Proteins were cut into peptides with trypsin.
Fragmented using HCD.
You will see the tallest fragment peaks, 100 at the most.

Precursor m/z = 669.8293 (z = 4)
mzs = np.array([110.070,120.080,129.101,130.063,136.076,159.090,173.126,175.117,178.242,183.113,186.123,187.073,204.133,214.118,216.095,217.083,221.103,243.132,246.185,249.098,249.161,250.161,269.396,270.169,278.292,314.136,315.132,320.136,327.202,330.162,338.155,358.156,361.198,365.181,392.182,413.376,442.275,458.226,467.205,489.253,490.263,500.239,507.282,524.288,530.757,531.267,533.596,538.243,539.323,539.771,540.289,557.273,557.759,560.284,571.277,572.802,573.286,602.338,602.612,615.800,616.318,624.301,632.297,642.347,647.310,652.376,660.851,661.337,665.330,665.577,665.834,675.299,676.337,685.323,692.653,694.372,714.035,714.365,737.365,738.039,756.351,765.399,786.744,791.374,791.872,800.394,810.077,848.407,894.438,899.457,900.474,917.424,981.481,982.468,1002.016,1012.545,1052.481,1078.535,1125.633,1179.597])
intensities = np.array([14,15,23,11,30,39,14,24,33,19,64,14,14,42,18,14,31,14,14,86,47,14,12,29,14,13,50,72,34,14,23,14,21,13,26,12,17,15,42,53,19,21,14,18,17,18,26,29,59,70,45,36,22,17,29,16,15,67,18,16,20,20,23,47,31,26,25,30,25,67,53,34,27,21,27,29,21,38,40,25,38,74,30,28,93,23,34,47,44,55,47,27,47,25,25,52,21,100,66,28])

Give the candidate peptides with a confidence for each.
(pyro)-QHAFAHIESHLDKTPSEYIQWR
Chance of being right: 99%

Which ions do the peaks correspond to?
immonium H 110.070
immonium F 120.080
immonium Y 136.076
immonium W 159.090
y1 175.117
internal-ES 217.083
a2 221.103
internal-IE 243.132
b2 249.098
internal-PSE 314.136
b3 320.136
internal-KTP 327.202
b6++ 338.155
y2 361.198
b4 467.205
y3 489.253
y8-H2O++ 530.757
y8-NH3++ 531.267
b14+++ 533.596
b5 538.243
y8++ 539.771
y4 602.338
precursor-H2O++++ 665.330
precursor-NH3++++ 665.577
precursor-NH3++++ isotope 665.834
b6 675.299
b12++ 685.323
y18+++ 737.365
y5 765.399
b14-NH3++ 791.374
y20+++ 810.077
b15++ 848.407
y6 894.438
b8 917.424
y7 981.481
y8 1078.535
y9 1179.597

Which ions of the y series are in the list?
y1, y2, y3, y4, y5, y6, y7, y8, y9, y18 and y20.

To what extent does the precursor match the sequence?
Referenced to the computed m/z of 669.8293, the error is 0.0 ppm.

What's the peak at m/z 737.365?
m/z 737.365 is identified as y18+++, representing the last 18 residues (AHIESHLDKTPSEYIQWR), charge 3+.

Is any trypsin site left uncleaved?
The missed-cleavage count is 1, with no cut after K13.